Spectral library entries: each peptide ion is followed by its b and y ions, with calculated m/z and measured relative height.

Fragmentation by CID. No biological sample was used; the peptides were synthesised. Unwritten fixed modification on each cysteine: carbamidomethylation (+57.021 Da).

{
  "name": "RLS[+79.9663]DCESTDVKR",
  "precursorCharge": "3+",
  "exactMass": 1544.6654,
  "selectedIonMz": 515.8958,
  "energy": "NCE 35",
  "mass": [175.119, 201.645, 259.158, 270.192, 276.613, 303.214, 309.682, 353.198, 356.628, 402.282, 417.719, 421.149, 437.191, 464.665, 497.735, 552.218, 555.248, 572.702, 618.357, 622.237, 638.747, 686.284, 695.289, 705.389, 712.248, 834.432, 841.291, 928.323, 1144.398, 1243.466],
  "height": [190, 260, 40, 430, 30, 250, 120, 669, 20, 350, 80, 30, 40, 100, 999, 330, 240, 20, 410, 30, 110, 40, 90, 460, 150, 80, 310, 20, 70, 30],
  "ion": ["y1", "y3++", "y4++", "b2", "b4++", "y2", "y5++", "y6++", "b5++", "y3", "y7++", "b6++", "b3", "b7++", "y8++", "b4", "y9++", "b9++", "y5", "b10++", "y10++", "b11++", "y11++", "y6", "b5", "y7", "b6", "b7", "b9", "b10"]
}

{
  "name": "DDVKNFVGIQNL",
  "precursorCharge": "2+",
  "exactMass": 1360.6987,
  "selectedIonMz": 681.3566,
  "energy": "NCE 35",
  "mass": [246.145, 330.130, 374.203, 458.225, 487.287, 494.759, 544.309, 558.788, 566.330, 572.267, 615.809, 623.843, 643.377, 719.336, 790.446, 818.404, 875.426, 904.489, 988.510, 1032.584, 1116.568],
  "height": [40, 30, 440, 30, 30, 10, 350, 30, 90, 40, 120, 30, 190, 150, 40, 659, 60, 150, 999, 90, 180],
  "ion": ["y2", "b3", "y3", "b4", "y4", "b9++", "y5", "b10++", "y10++", "b5", "b11++", "y11++", "y6", "b6", "y7", "b7", "b8", "y8", "b9", "y9", "b10"]
}

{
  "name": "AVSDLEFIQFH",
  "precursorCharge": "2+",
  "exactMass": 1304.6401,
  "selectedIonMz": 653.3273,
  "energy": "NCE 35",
  "mass": [258.145, 303.145, 373.172, 431.204, 467.245, 486.256, 524.759, 544.288, 568.275, 615.298, 617.809, 691.356, 762.367, 820.399, 875.451, 933.483, 1003.509, 1048.510, 1135.542, 1150.578],
  "height": [70, 180, 90, 709, 40, 300, 30, 689, 490, 460, 80, 979, 420, 999, 849, 270, 190, 160, 819, 80],
  "ion": ["b3", "y2", "b4", "y3", "y7++", "b5", "y8++", "y4", "y9++", "b6", "y10++", "y5", "b7", "y6", "b8", "y7", "b9", "y8", "y9", "b10"]
}

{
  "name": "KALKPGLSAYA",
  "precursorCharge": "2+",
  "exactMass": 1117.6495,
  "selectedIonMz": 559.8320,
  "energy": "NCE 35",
  "mass": [200.139, 253.118, 313.223, 324.155, 354.742, 398.258, 411.187, 433.777, 441.318, 460.266, 495.785, 515.308, 524.271, 538.371, 595.393, 678.346, 708.477, 795.509, 806.441, 866.546, 919.525, 990.562],
  "height": [26, 237, 210, 26, 79, 53, 53, 184, 605, 53, 131, 999, 342, 421, 26, 841, 263, 158, 158, 552, 368, 683],
  "ion": ["b2", "y2", "b3", "y3", "b7++", "b8++", "y4", "b9++", "b4", "y9++", "y10++", "b10++", "y5", "b5", "b6", "y7", "b7", "b8", "y8", "b9", "y9", "y10"]
}

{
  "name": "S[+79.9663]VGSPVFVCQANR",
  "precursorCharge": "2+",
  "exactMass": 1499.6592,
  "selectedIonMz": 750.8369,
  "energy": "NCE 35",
  "mass": [267.074, 289.162, 324.096, 360.199, 411.128, 488.258, 545.777, 589.293, 607.249, 617.803, 648.288, 667.338, 853.386, 894.425, 993.493, 1013.416, 1090.546, 1141.475, 1177.578, 1234.600, 1326.555],
  "height": [40, 110, 10, 80, 180, 180, 539, 529, 100, 450, 729, 20, 30, 869, 60, 10, 999, 20, 80, 40, 20],
  "ion": ["b2", "y2", "b3", "y3", "b4", "y4", "y9++", "y10++", "b6", "y11++", "y5", "y12++", "b8", "y7", "y8", "b9", "y9", "b10", "y10", "y11", "b12"]
}

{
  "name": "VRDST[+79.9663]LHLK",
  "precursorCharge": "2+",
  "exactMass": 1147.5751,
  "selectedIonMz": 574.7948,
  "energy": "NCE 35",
  "mass": [256.177, 260.197, 320.129, 371.204, 389.697, 397.256, 445.200, 447.210, 458.236, 501.742, 510.340, 639.250, 691.354, 752.334, 778.386, 889.393, 893.413, 1002.477, 1049.514],
  "height": [50, 160, 20, 140, 30, 180, 500, 40, 50, 340, 999, 30, 20, 90, 120, 200, 40, 100, 30],
  "ion": ["b2", "y2", "b5++", "b3", "y6++", "y3", "b7++", "y7++", "b4", "b8++", "y4", "b5", "y5", "b6", "y6", "b7", "y7", "b8", "y8"]
}

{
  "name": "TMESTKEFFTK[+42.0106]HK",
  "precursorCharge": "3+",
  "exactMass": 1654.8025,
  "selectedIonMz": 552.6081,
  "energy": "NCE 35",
  "mass": [233.095, 284.172, 351.700, 362.138, 425.235, 454.277, 604.327, 647.843, 678.313, 702.393, 712.364, 755.356, 777.885, 807.355],
  "height": [50, 10, 10, 20, 30, 20, 10, 190, 10, 20, 999, 10, 80, 20],
  "ion": ["b2", "y2", "y5++", "b3", "y6++", "y3", "y9++", "y10++", "b6", "y5", "y11++", "b12++", "y12++", "b7"]
}

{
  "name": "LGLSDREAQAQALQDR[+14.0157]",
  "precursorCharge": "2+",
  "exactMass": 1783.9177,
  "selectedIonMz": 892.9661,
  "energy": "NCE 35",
  "mass": [432.220, 485.751, 486.256, 521.270, 545.304, 585.299, 616.341, 620.818, 642.357, 650.342, 707.855, 741.389, 744.400, 751.371, 771.400, 807.913, 815.437, 836.424, 842.437, 943.496, 970.495, 1014.533, 1041.532, 1143.575, 1169.591, 1240.628, 1353.712, 1481.771, 1596.798, 1614.819],
  "height": [30, 20, 10, 20, 50, 20, 70, 20, 150, 999, 30, 10, 80, 20, 90, 50, 130, 40, 50, 80, 100, 190, 80, 150, 130, 110, 130, 40, 629, 40],
  "ion": ["y3", "b9++", "b5", "b10++", "y4", "b11++", "y5", "b12++", "b6", "y11++", "y12++", "b14++", "y6", "y13++", "b7", "y14++", "y7", "y15++", "b8", "y8", "b9", "y9", "b10", "y10", "b11", "b12", "b13", "b14", "b15", "y14"]
}

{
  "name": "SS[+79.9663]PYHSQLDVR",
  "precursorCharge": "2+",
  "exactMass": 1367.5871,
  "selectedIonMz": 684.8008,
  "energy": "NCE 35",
  "mass": [274.187, 389.214, 427.728, 502.298, 509.259, 515.154, 548.211, 557.786, 597.745, 630.357, 641.285, 652.213, 717.389, 739.245, 854.448, 867.303, 980.387, 1017.511, 1095.414, 1194.483],
  "height": [999, 40, 60, 40, 40, 20, 50, 250, 30, 50, 40, 70, 120, 10, 90, 10, 90, 90, 400, 30],
  "ion": ["y2", "y3", "y7++", "y4", "y8++", "b4", "b9++", "y9++", "b10++", "y5", "y10++", "b5", "y6", "b6", "y7", "b7", "b8", "y8", "b9", "b10"]
}

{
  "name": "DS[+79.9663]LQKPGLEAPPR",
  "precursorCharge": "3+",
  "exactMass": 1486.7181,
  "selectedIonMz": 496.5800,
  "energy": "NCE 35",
  "mass": [175.119, 185.116, 220.634, 272.172, 283.033, 285.156, 326.639, 341.698, 369.224, 370.208, 375.165, 396.117, 403.676, 418.735, 440.262, 460.218, 482.782, 524.175, 546.812, 560.258, 569.304, 603.354, 608.784, 652.270, 657.310, 682.388, 686.853, 739.410, 749.323, 806.344, 836.462, 919.428],
  "height": [40, 100, 60, 60, 30, 50, 20, 50, 490, 80, 20, 100, 200, 370, 340, 90, 999, 220, 809, 80, 190, 330, 30, 180, 20, 10, 20, 10, 20, 30, 20, 30],
  "ion": ["y1", "y3++", "y4++", "y2", "b2", "y5++", "b5++", "y6++", "y3", "y7++", "b6++", "b3", "b7++", "y8++", "y4", "b8++", "y9++", "b4", "y10++", "b10++", "y5", "y11++", "b11++", "b5", "b12++", "y6", "y12++", "y7", "b6", "b7", "y8", "b8"]
}

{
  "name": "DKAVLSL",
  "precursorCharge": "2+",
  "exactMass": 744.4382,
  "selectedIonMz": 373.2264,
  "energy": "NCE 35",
  "mass": [132.102, 219.134, 244.129, 307.679, 315.166, 332.218, 414.235, 431.286, 502.324, 527.319, 614.351],
  "height": [230, 519, 110, 60, 40, 829, 999, 30, 250, 669, 629],
  "ion": ["y1", "y2", "b2", "b6++", "b3", "y3", "b4", "y4", "y5", "b5", "b6"]
}

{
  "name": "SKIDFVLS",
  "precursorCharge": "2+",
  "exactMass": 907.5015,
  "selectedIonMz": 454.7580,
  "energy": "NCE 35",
  "mass": [216.134, 219.134, 318.202, 329.218, 345.695, 402.237, 411.242, 444.245, 465.271, 580.298, 591.314, 690.382, 693.382, 803.466],
  "height": [120, 310, 90, 50, 50, 999, 20, 170, 100, 40, 190, 859, 150, 989],
  "ion": ["b2", "y2", "y3", "b3", "b6++", "b7++", "y7++", "b4", "y4", "y5", "b5", "b6", "y6", "b7"]
}